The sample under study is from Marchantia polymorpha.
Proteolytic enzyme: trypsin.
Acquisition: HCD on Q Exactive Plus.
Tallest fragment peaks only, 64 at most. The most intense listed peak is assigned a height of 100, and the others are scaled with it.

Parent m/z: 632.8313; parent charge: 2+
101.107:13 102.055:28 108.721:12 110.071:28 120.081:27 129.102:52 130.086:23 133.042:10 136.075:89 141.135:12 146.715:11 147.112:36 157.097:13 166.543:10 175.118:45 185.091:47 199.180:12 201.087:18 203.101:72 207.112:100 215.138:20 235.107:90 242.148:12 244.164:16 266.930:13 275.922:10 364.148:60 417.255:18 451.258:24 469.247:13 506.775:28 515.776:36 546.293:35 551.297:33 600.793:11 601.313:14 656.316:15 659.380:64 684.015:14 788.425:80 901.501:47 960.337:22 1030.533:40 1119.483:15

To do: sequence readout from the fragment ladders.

With a charge of 2+, the precursor at m/z 632.8313 amounts to 1263.648 Da as a neutral molecule.

For the y series, read from the C-terminus and start from water plus a proton (19.018):
y1 147.112: +128.094 = K
y3 417.255: +270.143 = a gap that may be N + R (this step gives no order)
y4 546.293: +129.038 = E
y5 659.380: +113.087 = L/I
y6 788.425: +129.045 = E
y7 901.501: +113.076 = L/I
y8 1030.533: +129.032 = E
From the final y ion to the whole peptide (MH+): 234.12 = a gap that may be H + P (this step gives no order)

b ladder, read from the N-terminal end, beginning with a proton (1.007):
b2 235.107: +234.100 = a gap that may be A + Y, or F + S, or H + P (this step gives no order)
b3 364.148: +129.041 = E

Combined: (234.100 Da)ELELE(270.143 Da)K. These steps give only the mass of each gap. Read L as L or I.

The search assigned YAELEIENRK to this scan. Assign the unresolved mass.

234.100 Da is YA, whose residues add up to 234.100.
270.143 Da is NR, whose residues add up to 270.144.
The peptide's calculated mass is 1263.646 Da.

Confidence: 99%
Annotation: 207.112: a2, 235.107: b2, 136.075: immonium Y, 788.425: y6, 659.380: y5, 364.148: b3, 129.102: y1-H2O, 901.501: y7, 1030.533: y8, 147.112: y1, 515.776: y8²⁺, 546.293: y4, 551.297: y9²⁺, 506.775: y8-H2O²⁺, 102.055: immonium E, 451.258: y7²⁺, 130.086: y1-NH3, 417.255: y3, 201.087: AE internal, 101.107: immonium K